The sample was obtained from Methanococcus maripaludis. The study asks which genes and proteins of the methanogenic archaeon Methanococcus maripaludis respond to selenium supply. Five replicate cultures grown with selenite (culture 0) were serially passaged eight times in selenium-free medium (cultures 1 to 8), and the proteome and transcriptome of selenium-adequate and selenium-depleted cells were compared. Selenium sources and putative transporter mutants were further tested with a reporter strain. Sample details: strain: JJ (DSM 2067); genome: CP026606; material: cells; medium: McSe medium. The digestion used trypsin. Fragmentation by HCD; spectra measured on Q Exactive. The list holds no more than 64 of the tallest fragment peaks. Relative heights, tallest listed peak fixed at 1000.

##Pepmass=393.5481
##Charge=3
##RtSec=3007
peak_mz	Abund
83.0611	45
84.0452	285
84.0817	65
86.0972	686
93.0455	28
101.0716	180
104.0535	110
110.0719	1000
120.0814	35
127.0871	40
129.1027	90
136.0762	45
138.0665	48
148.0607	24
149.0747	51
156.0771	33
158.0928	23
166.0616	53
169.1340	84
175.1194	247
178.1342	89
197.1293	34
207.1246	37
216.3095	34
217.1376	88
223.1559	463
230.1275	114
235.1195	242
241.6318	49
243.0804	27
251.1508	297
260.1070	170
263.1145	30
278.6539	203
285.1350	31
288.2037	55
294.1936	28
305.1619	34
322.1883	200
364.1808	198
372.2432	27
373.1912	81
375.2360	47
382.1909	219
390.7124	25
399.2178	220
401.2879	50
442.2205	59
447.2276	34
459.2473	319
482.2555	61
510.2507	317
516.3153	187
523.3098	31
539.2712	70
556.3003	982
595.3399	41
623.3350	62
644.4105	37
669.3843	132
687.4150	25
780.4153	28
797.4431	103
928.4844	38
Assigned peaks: 84.05 is imm. Q-NH3 | 86.10 is imm. L/I | 101.07 is imm. Q | 104.05 is imm. M | 110.07 is imm. H | 120.08 is imm. F | 158.09 is y1-NH3+ | 175.12 is y1+ | 207.12 is internal PH-CO | 223.16 is a2+ | 230.13 is y3++ | 235.12 is internal PH | 251.15 is b2+ | 260.11 is internal MQ | 278.65 is y4++ | 285.14 is internal HF | 305.16 is y2-NH3+ | 322.19 is y2+ | 364.18 is b3-H2O+ | 373.19 is internal IMQ | 382.19 is b3+ | 390.71 is y6-NH3++ | 442.22 is y3-NH3+ | 459.25 is y3+ | 482.26 is a4+ | 510.25 is b4+ | 539.27 is y4-NH3+ | 556.30 is y4+ | 595.34 is a5+ | 623.34 is b5+ | 669.38 is y5+ | 780.42 is y6-NH3+ | 797.44 is y6+ | 928.48 is y7+
Top hit: HIMQLPHFR
Posterior probability: 0.99
Modifications: none | Error: +3.9 ppm | Matched intensity: 81% | Bonds covered: 7 of 8 | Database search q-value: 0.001 | Precursor neutral mass: 1177.622 Da | Specificity: one end was not made by the enzyme | Order not fixed by the main ion series: H1-I2